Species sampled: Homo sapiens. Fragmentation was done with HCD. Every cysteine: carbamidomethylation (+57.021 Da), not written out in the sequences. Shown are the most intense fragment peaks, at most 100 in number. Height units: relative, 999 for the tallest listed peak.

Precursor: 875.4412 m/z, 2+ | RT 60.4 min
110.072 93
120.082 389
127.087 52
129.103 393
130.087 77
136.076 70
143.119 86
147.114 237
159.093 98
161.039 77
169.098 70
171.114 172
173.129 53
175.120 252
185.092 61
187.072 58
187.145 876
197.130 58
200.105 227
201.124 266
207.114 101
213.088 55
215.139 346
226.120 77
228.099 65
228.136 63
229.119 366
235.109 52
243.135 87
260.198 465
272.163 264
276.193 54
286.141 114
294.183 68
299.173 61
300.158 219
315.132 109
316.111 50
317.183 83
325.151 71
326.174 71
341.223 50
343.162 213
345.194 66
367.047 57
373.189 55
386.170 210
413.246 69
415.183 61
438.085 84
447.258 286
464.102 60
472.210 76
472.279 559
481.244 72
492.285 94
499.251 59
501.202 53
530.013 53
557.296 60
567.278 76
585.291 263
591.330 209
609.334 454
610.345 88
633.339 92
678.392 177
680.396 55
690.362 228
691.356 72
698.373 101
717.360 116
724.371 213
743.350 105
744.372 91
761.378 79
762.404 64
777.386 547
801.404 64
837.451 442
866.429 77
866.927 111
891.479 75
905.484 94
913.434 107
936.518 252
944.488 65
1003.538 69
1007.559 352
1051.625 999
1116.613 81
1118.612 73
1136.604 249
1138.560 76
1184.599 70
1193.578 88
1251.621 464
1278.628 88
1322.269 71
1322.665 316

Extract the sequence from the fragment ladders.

Precursor record: m/z 875.4412 | charge 2+ | neutral mass 1748.868 Da.

y series, read from the C-terminus, starting from water plus a proton (19.018):
y1 147.114: +128.096 = K
y2 260.198: +113.084 = L/I
y4 472.279: +212.081 = perhaps D + P (order unknown)
y5 609.334: +137.055 = H
y6 724.371: +115.037 = D
y7 837.451: +113.080 = L/I
y8 936.518: +99.067 = V
y9 1007.559: +71.041 = A
y10 1136.604: +129.045 = E
y11 1251.621: +115.017 = D
y12 1322.665: +71.044 = A
End of the y ladder to MH+: 427.21 = an open gap

b ladder, read from the N-terminal end, beginning with a proton (1.007):
b2 229.119: +228.112 = perhaps D + L/I, or E + V, or M + P (order unknown)
b3 300.158: +71.039 = A
b5 499.251: +199.093 = perhaps A + Q (order unknown)
b 913.434: +414.183 = an open gap

From b 300.158, y 1322.665 and the neutral mass: 128.06 = Q

From these steps alone: [gap 228.112]AQADEAVLDH[gap 212.081]LK. L = Leu or Ile.

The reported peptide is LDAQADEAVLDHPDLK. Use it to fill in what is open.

LD accounts for the 228.112 gap (calc. 228.111).
PD accounts for the 212.081 gap (calc. 212.080).
The whole peptide comes to 1748.858 Da, against 1748.868 measured.

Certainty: firm, 99%
Fragment matches:
  110.072 immonium H
  129.103 y_1-H2O
  130.087 y_1-NH3
  147.114 y_1
  201.124 a_2
  229.119 b_2
  260.198 y_2
  272.163 a_3
  300.158 b_3
  315.132 internal DAQ
  326.174 internal PDL
  386.170 internal DAQA
  415.183 internal DEAV
  472.279 y_4
  481.244 b_5-H2O
  499.251 b_5
  591.330 y_5-H2O
  609.334 y_5
  717.360 y_13-NH3++
  724.371 y_6
  761.378 y_14++
  837.451 y_7
  866.429 prec-H2O++
  866.927 prec-NH3++
  913.434 b_9
  936.518 y_8
  1007.559 y_9
  1136.604 y_10
  1251.621 y_11
  1322.665 y_12